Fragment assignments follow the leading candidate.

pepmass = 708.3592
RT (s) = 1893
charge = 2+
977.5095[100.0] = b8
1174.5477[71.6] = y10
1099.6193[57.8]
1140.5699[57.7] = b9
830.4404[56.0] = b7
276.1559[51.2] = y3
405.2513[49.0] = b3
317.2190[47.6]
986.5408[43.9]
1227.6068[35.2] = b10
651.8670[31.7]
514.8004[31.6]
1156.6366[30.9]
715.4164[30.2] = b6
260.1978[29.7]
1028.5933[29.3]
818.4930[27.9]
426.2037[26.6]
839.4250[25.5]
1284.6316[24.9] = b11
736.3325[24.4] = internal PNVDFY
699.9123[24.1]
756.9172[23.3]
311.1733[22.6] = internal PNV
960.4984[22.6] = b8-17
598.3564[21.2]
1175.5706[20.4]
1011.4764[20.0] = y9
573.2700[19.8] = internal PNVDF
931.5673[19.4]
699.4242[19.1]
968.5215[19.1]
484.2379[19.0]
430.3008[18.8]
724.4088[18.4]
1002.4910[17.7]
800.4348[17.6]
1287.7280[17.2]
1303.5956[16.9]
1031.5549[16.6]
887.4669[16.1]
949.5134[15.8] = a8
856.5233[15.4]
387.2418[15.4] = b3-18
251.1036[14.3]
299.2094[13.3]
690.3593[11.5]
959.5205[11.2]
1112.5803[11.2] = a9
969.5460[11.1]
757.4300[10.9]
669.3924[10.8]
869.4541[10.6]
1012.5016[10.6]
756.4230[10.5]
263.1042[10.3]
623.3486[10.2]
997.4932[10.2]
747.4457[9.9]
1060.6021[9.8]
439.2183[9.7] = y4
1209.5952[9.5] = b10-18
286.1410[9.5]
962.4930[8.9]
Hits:
  KLYPNVDFYSGL (probable, 90%)
Matched intensity: 42%
Backbone bonds with an ion: 8 of 11
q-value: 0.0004
From protein: Citrate synthase (gltA, Q1D6L0)
Position in protein: 359-370
Protein's organism: Myxococcus xanthus
Observed mass: 1414.704 Da
Cleavage: one end was not made by the enzyme
Residues the ladder does not order: K1-L2, P4-V6

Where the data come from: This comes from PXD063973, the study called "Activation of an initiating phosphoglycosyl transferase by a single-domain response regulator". Origin (species): Myxococcus xanthus DK 1622. Sample conditions: strain: DK1622 background; material: cells. The proteins were cleaved with trypsin. Instrument: Orbitrap Exploris 480; fragmentation: HCD.